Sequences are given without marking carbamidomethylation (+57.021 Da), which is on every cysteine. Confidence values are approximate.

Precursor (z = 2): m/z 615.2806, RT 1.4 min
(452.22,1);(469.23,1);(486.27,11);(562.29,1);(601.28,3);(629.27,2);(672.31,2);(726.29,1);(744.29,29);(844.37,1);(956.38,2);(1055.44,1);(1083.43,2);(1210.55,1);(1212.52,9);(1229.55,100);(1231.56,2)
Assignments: y4-17 = 469.23, y4 = 486.27, b6 = 629.27, b7-18 = 726.29, b7 = 744.29, y8 = 844.37, b10 = 1083.43, prec = 1229.55
Proposed peptides:
1. NDRGGEDPNQK	0.90
Molecular formula: C47H76N18O21; Calculated mass: 1228.5432 Da; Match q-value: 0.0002; From protein: Cullin-2 (Cul2, Q9D4H8); Location: 169-179; Measured neutral mass: 1228.547 Da

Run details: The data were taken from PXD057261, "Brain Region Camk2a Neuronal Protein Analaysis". The sample under study is from Mus musculus. Recorded for this sample: extract: BONCAT-labelled protein enrichment (DBCO beads). Digestion: trypsin. MS used: timsTOF Pro.